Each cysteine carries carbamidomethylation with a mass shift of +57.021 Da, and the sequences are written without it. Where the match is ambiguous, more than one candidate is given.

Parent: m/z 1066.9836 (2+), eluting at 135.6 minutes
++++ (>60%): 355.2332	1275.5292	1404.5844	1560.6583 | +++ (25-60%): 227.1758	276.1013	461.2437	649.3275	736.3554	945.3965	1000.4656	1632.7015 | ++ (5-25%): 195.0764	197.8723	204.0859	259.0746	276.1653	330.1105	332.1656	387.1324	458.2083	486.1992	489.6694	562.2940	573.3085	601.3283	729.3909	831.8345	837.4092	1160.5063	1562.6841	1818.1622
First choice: LLQM[+15.9949]AGVEDCYTSSTGQTR (99%)
PTMs: oxidation on M4
Monoisotopic mass: 2131.9514 Da
Share of listed intensity explained: 71%
Bond coverage: 13 of 18
Stretches of unproven order: M4-A5, G6-V7, G16-Q17, T18-R19
Interpreted peaks: 227.18 -> b2 | 276.10 -> internal QM[+15.9949] | 276.17 -> y2 | 355.23 -> b3 | 461.24 -> y4 | 562.29 -> y5 | 573.31 -> b5 | 649.33 -> y6 | 729.39 -> b7 | 736.36 -> y7 | 837.41 -> y8 | 945.40 -> y17-NH3++ | 1000.47 -> y9 | 1160.51 -> y10 | 1275.53 -> y11 | 1404.58 -> y12 | 1560.66 -> y14

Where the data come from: The sample was taken from Trichoplax sp. H2. Recorded for this sample: material: whole animals. Peptides were generated by digestion with trypsin. These are HCD spectra acquired on Q Exactive.